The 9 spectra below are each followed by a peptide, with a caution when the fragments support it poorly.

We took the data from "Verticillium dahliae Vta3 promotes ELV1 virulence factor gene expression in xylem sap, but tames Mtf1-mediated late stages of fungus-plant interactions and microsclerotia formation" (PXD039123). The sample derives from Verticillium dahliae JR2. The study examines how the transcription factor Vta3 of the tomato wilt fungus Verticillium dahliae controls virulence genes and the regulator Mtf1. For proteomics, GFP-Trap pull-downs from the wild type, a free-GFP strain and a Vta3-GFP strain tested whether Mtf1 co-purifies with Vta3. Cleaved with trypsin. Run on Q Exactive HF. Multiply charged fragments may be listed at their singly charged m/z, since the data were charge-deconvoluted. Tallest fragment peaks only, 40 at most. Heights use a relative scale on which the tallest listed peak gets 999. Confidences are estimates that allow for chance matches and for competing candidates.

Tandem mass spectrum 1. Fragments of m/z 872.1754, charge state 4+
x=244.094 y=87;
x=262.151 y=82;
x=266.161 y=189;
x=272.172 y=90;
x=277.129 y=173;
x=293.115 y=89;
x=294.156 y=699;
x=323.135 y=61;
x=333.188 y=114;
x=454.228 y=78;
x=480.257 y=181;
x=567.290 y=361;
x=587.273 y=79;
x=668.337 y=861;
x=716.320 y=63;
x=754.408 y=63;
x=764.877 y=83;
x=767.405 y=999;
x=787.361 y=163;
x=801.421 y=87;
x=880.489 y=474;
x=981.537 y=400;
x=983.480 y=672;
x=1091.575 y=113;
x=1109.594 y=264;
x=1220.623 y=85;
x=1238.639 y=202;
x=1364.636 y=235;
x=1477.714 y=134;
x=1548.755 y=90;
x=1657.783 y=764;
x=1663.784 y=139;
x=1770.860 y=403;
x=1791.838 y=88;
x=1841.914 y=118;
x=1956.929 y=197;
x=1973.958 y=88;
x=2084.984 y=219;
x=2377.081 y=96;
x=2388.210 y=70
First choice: [Carbamidomethyl]-VHPIDVTHLDDTQELADQYEQTLVTSFASR (60%) / VH[Carbamidomethyl]PIDVTHLDDTQELADQYEQTLVTSFASR (15%)
These differ only in where the modification sits.
Ions assigned, taking the likeliest candidate: 767.405 is y7 | 668.337 is y6 | 1657.783 is b14 | 294.156 is b2 | 880.489 is y8 | 1770.860 is b15 | 981.537 is y9 | 567.290 is y5 | 1109.594 is y10 | 2084.984 is b18 | 1238.639 is y11 | 1956.929 is b17 | 266.161 is a2 | 480.257 is y4 | 1841.914 is b16 | 333.188 is y3 | 1091.575 is y10-H2O | 2377.081 is b20 | 293.115 is int(YE) | 244.094 is int(DQ) | 801.421 is b7-H2O | 1220.623 is y11-H2O | 764.877 is b13^2 | 262.151 is y2

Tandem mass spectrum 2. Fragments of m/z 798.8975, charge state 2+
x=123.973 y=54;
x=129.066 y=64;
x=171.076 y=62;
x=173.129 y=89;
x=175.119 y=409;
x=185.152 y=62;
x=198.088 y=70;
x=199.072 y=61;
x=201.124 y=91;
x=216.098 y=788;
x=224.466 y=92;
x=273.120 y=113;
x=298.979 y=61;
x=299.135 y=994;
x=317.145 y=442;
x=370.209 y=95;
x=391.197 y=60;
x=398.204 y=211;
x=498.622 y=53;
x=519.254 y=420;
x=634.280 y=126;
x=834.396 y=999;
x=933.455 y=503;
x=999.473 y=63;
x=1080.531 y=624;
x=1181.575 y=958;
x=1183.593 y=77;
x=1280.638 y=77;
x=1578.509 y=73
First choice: TNTVTFVSLDQTDR (99%)
Chemical formula: C67H109N19O26
Calculated monoisotopic mass: 1595.7791 Da
Bonds covered: 10 of 13
Protein match: DNase1 protein (BJF96_g7172, A0A2J8BXK0)
Specificity: one end was not made by the enzyme
Ions assigned: 834.396 is y7 | 299.135 is b3-H2O | 1181.575 is y10 | 216.098 is b2 | 1080.531 is y9 | 933.455 is y8 | 317.145 is b3 | 519.254 is y4 | 175.119 is y1 | 398.204 is b4-H2O | 634.280 is y5 | 273.120 is y2-NH3 | 201.124 is int(TV) | 173.129 is int(TV-CO) | 1280.638 is y11 | 198.088 is b2-H2O | 199.072 is b2-NH3 | 391.197 is y3

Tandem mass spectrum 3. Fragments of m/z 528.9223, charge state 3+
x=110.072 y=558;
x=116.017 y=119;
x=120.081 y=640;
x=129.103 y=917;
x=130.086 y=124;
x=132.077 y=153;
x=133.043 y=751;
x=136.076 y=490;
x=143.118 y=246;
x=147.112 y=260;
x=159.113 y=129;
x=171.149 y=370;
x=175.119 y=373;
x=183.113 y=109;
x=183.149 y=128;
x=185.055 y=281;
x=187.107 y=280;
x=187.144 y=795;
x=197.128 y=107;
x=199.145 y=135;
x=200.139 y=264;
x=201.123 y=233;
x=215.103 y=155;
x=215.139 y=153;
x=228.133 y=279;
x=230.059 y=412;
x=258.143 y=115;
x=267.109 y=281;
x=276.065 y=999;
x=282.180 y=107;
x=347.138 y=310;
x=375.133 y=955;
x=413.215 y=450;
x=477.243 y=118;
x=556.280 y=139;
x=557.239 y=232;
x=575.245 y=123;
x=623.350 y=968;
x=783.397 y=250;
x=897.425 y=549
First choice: C[Carbamidomethyl]DVVTINC[Carbamidomethyl]PLHEK (99%)
Chemical formula: C66H109N19O22S2
Calculated monoisotopic mass: 1583.7436 Da
Bonds covered: 8 of 12
Specificity: one end was not made by the enzyme
Ions assigned: 276.065 is b2 | 623.350 is y5 | 375.133 is b3 | 129.103 is y1-H2O | 187.144 is int(TI-CO) | 133.043 is a1 | 110.072 is Imm-H | 897.425 is y7 | 413.215 is y3 | 171.149 is int(VV-CO) | 347.138 is a3 | 267.109 is int(HE) | 187.107 is int(DV-CO) | 228.133 is int(IN) | 200.139 is int(IN-CO) | 147.112 is y1 | 201.123 is int(VT) | 557.239 is b5-H2O | 215.103 is int(DV) | 215.139 is int(TI) | 556.280 is y9^2 | 199.145 is int(VV) | 130.086 is y1-NH3 | 575.245 is b5 | 477.243 is int(PLHE) | 258.143 is y2-H2O | 183.113 is int(VT-H2O) | 197.128 is int(TI-H2O)

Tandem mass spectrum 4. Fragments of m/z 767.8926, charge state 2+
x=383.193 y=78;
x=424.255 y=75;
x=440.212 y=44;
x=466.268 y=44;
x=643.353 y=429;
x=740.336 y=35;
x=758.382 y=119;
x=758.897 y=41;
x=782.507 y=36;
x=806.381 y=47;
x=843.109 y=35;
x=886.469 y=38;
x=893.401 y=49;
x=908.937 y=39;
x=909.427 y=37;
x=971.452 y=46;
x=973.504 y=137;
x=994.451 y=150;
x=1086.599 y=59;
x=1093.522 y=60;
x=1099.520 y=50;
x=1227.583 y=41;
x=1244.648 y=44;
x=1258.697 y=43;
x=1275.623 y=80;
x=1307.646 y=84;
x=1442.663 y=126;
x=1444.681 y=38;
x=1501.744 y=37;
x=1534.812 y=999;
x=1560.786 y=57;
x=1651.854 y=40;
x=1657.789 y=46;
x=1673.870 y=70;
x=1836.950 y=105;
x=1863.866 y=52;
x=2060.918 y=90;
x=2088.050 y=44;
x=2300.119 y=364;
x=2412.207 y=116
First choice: [Carbamidomethyl]-VATLVTSGDENPFK (35%)
Ions assigned: 994.451 is y9 | 1307.646 is y12 | 424.255 is b4-H2O | 1093.522 is y10 | 893.401 is y8 | 806.381 is y7 | 758.897 is prec-H2O^2

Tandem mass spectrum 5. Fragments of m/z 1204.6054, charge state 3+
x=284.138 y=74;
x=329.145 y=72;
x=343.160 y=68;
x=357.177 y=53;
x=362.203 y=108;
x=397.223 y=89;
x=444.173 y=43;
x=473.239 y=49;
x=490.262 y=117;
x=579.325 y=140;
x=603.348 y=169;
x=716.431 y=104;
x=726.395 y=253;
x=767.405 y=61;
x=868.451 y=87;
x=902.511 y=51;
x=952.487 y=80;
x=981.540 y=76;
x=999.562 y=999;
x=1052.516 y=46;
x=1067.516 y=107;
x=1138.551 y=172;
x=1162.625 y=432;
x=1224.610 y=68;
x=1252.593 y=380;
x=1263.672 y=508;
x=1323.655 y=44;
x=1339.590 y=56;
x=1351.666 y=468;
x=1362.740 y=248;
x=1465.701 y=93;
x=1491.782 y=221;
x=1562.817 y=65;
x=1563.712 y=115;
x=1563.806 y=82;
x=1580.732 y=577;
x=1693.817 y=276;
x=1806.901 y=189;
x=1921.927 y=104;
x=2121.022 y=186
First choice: LASLH[Carbamidomethyl]FPEDANVNDILDQAEVTYPWLLQSGAK (35%) / [Carbamidomethyl]-LASLHFPEDANVNDILDQAEVTYPWLLQSGAK (25%)
These differ only in where the modification sits.
Ions assigned, taking the likeliest candidate: 999.562 is y9 | 1580.732 is b14 | 1263.672 is y11 | 1351.666 is b12 | 1162.625 is y10 | 1252.593 is b11 | 1693.817 is b15 | 726.395 is b6 | 1362.740 is y12 | 1491.782 is y13 | 1806.901 is b16 | 2121.022 is b19 | 1138.551 is b10 | 603.348 is y6 | 579.325 is b5 | 490.262 is y5 | 1563.712 is b14-NH3 | 362.203 is y4 | 1067.516 is b9 | 1921.927 is b17 | 716.431 is y7 | 1465.701 is b13 | 397.223 is int(PWL) | 952.487 is b8 | 284.138 is int(PW) | 329.145 is int(VND) | 343.160 is int(NDI) | 1562.817 is y14 | 357.177 is int(LDQ) | 902.511 is y8 | 473.239 is y5-NH3 | 444.173 is int(DQAE)

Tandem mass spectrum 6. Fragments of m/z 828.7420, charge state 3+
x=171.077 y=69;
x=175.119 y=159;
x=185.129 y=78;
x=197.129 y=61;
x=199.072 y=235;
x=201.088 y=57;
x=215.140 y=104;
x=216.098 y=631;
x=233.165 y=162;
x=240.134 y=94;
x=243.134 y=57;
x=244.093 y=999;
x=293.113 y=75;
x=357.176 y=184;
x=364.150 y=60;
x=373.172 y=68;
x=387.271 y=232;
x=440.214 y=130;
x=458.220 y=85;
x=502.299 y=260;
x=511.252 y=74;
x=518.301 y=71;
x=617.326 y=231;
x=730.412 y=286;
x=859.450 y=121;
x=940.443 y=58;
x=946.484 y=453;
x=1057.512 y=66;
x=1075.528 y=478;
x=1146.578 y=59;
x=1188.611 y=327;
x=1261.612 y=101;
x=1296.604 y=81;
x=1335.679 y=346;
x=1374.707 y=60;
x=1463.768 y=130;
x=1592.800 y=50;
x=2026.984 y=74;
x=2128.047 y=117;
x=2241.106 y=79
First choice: [Carbamidomethyl]-GEITAAEYEKFIESEIDDVIR (70%)
Ions assigned: 244.093 is b2 | 216.098 is a2 | 1075.528 is y9 | 946.484 is y8 | 1335.679 is y11 | 1188.611 is y10 | 730.412 is y6 | 502.299 is y4 | 387.271 is y3 | 617.326 is y5 | 357.176 is b3 | 175.119 is y1 | 440.214 is b4-H2O | 1463.768 is y12 | 859.450 is y7 | 2128.047 is y18 | 215.140 is int(IT) | 458.220 is b4 | 1296.604 is b11 | 293.113 is int(EY) | 511.252 is b5-H2O | 2026.984 is y17 | 518.301 is int(EKFI) | 373.172 is int(TAAE) | 1057.512 is y9-H2O | 197.129 is int(IT-H2O) | 364.150 is int(AEY) | 201.088 is int(AE) | 243.134 is int(EI)

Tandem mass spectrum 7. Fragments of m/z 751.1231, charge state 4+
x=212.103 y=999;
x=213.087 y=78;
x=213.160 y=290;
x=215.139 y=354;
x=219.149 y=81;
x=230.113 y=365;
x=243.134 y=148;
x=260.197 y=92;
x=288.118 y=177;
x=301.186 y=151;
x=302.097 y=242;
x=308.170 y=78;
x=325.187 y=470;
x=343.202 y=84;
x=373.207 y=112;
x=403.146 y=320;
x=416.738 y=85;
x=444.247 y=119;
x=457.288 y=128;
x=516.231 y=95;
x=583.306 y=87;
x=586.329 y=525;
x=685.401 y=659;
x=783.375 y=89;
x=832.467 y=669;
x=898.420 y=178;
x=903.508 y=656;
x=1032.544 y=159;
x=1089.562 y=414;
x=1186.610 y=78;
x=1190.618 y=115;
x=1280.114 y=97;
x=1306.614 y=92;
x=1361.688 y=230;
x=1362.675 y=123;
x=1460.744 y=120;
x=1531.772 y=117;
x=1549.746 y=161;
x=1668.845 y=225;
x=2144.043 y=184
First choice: [Carbamidomethyl]-ATITGEDINDFVHAVGNTGEAFVERPGK (75%)
Ions assigned: 212.103 is b2-H2O | 832.467 is y7 | 685.401 is y6 | 903.508 is y8 | 586.329 is y5 | 325.187 is b3-H2O | 1089.562 is y10 | 230.113 is b2 | 215.139 is int(TI) | 403.146 is int(TGED) | 302.097 is int(GED) | 1361.688 is y13 | 1668.845 is y16 | 2144.043 is y20 | 288.118 is int(TGE) | 1032.544 is y9 | 301.186 is y3 | 457.288 is y4 | 1460.744 is y14 | 444.247 is b4 | 1531.772 is y15 | 1190.618 is y11 | 373.207 is int(TITG) | 416.738 is y7^2 | 343.202 is b3 | 308.170 is int(VHA)

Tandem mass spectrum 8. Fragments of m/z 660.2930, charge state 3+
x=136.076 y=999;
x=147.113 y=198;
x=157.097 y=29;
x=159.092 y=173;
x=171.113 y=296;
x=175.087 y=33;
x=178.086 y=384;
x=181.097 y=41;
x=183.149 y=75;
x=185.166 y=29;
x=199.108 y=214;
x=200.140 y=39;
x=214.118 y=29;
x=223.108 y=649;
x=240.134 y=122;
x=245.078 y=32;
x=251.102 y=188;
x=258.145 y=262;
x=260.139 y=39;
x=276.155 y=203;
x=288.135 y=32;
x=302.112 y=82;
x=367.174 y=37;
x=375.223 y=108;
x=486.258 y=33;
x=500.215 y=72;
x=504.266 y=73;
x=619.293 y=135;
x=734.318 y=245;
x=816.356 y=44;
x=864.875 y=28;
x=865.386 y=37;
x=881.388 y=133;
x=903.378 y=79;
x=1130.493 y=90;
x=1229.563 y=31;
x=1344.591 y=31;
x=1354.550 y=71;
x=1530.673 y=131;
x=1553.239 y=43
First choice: YSPTWDVNIFDDEVEK + a sodium ion in place of a proton (+21.982 Da) (site open) (90%)
Ions assigned: 136.076 is Imm-Y | 223.108 is a2 | 171.113 is int(PT-CO) | 258.145 is y2-H2O | 199.108 is int(PT) | 276.155 is y2 | 147.113 is y1 | 251.102 is b2 | 159.092 is Imm-W | 619.293 is y5 | 1530.673 is y12 | 375.223 is y3 | 1130.493 is y9 | 302.112 is int(WD) | 903.378 is y7 | 504.266 is y4 | 500.215 is y8-NH3^2 | 816.356 is y13^2 | 181.097 is int(PT-H2O) | 260.139 is int(TW-CO) | 486.258 is y4-H2O | 245.078 is int(DE) | 288.135 is int(TW) | 1344.591 is y11 | 1229.563 is y10 | 214.118 is int(VN)

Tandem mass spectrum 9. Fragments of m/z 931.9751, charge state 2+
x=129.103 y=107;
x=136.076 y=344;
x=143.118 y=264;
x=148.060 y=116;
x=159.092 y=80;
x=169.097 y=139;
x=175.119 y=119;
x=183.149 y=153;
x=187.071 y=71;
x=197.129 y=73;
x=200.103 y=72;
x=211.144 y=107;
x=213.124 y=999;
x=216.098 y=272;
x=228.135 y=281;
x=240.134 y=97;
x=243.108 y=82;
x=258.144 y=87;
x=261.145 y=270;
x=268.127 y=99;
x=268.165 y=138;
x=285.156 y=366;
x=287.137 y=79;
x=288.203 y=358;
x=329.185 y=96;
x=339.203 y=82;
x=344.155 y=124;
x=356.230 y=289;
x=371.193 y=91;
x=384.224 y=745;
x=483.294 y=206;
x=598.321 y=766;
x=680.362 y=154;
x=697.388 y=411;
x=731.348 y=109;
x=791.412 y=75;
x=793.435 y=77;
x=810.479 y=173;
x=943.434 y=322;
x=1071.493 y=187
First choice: [Carbamidomethyl]-LGGVVDVLYTNQASQLE (75%)
Ions assigned: 598.321 is b6 | 384.224 is b4 | 697.388 is b7 | 285.156 is b3 | 136.076 is Imm-Y | 356.230 is a4 | 228.135 is b2 | 216.098 is int(TN) | 261.145 is y2 | 143.118 is a1 | 483.294 is b5 | 810.479 is b8 | 344.155 is int(TNQ) | 148.060 is y1 | 329.185 is int(SQL) | 371.193 is y3-H2O | 243.108 is int(NQ) | 287.137 is int(QAS) | 200.103 is int(QA)